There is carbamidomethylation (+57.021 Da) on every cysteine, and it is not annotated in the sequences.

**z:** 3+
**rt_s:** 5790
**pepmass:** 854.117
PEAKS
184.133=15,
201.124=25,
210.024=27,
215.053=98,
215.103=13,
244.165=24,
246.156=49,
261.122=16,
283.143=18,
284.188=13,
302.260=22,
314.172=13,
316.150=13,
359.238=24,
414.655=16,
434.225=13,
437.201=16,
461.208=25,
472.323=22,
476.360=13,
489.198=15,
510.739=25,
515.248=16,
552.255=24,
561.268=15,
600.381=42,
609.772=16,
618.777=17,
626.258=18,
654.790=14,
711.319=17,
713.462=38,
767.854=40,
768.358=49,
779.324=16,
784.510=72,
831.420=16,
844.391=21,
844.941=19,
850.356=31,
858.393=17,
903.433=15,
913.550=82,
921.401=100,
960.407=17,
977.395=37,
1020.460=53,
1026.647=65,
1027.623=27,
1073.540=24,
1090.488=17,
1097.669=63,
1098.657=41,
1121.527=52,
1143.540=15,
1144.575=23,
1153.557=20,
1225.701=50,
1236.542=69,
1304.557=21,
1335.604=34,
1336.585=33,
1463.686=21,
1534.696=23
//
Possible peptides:
* DSGRAEYAAVTDVQALEALQLLAR [99%]
Modified residues: none; Chemical formula: C110H182N32O38; Calculated mass: 2559.3293 Da; Share of listed intensity explained: 59%; Bond coverage: 16 of 23; Protein: Tryptophan synthase (Esi_0036_0051, D8LLB1); Protein positions: 665-688; Taxon: Ectocarpus siliculosus; Residues the ladder does not order: D1-Y7, A23-R24
Assigned peaks: y2 246.156; y3 359.238; y4 472.323; y5 600.381; y6 713.462; y7 784.510; y8 913.550; y9 1026.647; y10 1097.669; b7 779.324; b8 850.356; b9 921.401; b9++ 461.208; b10 1020.460; b10++ 510.739; b11 1121.527; b11++ 561.268; b12 1236.542; b12++ 618.777; b13 1335.604; b14 1463.686; b15 1534.696; b15++ 767.854; b11-H2O++ 552.255; b12-H2O++ 609.772; internal-VT 201.124; internal-DV 215.103; internal-ALE 314.172; internal-VTD 316.150; b15++ iso1 768.358

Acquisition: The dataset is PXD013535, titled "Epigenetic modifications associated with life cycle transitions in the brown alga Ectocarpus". Organism of origin: Ectocarpus siliculosus. The protease here was trypsin. Setup: Q Exactive HF-X, HCD.